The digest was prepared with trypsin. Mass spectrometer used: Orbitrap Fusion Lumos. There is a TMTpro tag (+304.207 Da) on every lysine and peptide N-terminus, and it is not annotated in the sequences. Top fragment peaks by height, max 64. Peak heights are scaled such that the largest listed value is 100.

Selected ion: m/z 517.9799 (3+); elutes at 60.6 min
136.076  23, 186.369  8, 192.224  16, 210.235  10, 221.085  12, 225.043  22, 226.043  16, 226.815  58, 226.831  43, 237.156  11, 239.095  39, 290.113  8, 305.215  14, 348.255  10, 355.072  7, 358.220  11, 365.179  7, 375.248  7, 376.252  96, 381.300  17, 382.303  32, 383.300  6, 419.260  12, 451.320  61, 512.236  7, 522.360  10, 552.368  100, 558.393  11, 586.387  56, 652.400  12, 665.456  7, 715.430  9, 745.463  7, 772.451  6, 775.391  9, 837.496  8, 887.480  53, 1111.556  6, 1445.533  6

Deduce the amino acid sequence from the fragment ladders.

The precursor at m/z 517.9799, charge 3+, has a neutral mass of 1550.918 Da.

With water plus a proton (19.018) as the starting point, the y ladder from the C-terminus reads:
y1 451.320: +432.302 = K(+304.21)
y2 552.368: +101.048 = T
y3 665.456: +113.088 = L/I
y5 837.496: +172.040 = maybe D + G; order not shown
MH+ - last y ion: 714.43 = a gap (residues unknown)

b ions, from the N-terminus, starting at a proton (1.007):
b1 376.252: +375.245 = A with the terminal +304.21
b3 586.387: +210.135 = maybe L/I + P; order not shown
b4 715.430: +129.043 = E
b5 772.451: +57.021 = G
b6 887.480: +115.029 = D
Whole peptide (MH+, less water) minus the last b ion: 646.43 = a gap (residues unknown)

So far the sequence reads A(210.135 Da)EGDLTK, with masses in place of the unread parts. Read L as L or I.

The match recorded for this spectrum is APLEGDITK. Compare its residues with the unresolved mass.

- PL: calculated 210.137, observed 210.135
Whole peptide: calculated 1550.917 Da, measured 1550.918.

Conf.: 0.99
Matched peaks: [(451.320, "y_1+"), (552.368, "y_2+"), (665.456, "y_3+"), (837.496, "y_5+"), (376.252, "b_1+"), (586.387, "b_3+"), (715.430, "b_4+"), (772.451, "b_5+"), (887.480, "b_6+"), (348.255, "a_1+"), (558.393, "a_3+"), (512.236, "int PLEGD"), (305.215, "cleaved tag")]